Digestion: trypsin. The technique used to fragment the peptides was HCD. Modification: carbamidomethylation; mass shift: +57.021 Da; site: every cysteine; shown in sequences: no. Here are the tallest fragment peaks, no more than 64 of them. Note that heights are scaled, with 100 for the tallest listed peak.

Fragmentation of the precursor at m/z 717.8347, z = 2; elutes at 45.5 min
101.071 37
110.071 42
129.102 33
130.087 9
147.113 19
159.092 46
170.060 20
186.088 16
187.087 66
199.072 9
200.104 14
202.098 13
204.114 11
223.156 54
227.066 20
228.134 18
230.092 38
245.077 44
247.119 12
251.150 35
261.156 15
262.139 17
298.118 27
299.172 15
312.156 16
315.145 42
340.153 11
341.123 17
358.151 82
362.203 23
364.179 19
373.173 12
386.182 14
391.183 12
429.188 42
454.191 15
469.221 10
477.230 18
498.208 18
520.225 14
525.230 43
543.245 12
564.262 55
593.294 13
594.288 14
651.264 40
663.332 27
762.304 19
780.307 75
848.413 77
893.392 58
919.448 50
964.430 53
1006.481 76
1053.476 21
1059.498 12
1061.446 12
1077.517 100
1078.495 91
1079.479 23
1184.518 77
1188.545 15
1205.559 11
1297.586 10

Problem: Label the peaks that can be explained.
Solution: 147.113 [y1+] | 261.156 [y2+] | 362.203 [y3+] | 477.230 [y4+] | 564.262 [y5+] | 663.332 [y6+] | 848.413 [y8+] | 919.448 [y9+] | 1006.481 [y10+] | 1077.517 [y11+] | 230.092 [b1+] | 358.151 [b2+] | 429.188 [b3+] | 129.102 [y1-H2O+] | 130.087 [y1-NH3+] | 1059.498 [y11-H2O+] | 1188.545 [y12-NH3+] | 594.288 [y12-H2O++] | 341.123 [b2-NH3+] | 498.208 [b4-H2O+] | 202.098 [a1+] | 101.071 [Imm-Q] | 159.092 [Imm-W]

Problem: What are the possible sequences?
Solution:
#1 (carb)-WQASAGQVSDTNK	99%